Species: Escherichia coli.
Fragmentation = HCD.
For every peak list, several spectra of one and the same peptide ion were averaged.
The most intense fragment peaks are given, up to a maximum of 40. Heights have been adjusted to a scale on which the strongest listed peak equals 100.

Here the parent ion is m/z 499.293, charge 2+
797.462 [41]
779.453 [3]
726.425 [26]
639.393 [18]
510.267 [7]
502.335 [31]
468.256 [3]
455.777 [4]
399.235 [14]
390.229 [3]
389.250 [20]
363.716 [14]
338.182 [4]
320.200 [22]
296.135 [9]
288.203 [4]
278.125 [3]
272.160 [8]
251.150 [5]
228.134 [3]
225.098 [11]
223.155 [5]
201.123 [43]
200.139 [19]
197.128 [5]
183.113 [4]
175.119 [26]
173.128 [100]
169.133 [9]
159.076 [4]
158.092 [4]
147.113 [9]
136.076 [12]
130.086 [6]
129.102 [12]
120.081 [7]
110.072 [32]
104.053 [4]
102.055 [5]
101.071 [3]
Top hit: SLASHITLR, very high
PTMs: none; Elemental formula: C43H76N14O13; Bonds covered: 8 of 8; Protein: Glutathione S-transferase GstA (gstA, P0A9D2); Protein positions: 11-19
Peak labels:
110.072	imm. H
158.092	y1-NH3
159.076	int AS
173.128	a2
175.119	y1
183.113	b2-H2O
201.123	b2
223.155	int HI-CO
225.098	int SH
251.150	int HI
272.160	b3
278.125	int ASH-H2O
288.203	y2
296.135	int ASH
320.200	y5^2
338.182	int SHI
363.716	y6^2
389.250	y3
390.229	y7-H2O^2
399.235	y7^2
455.777	y8^2
502.335	y4
639.393	y5
726.425	y6
779.453	y7-H2O
797.462	y7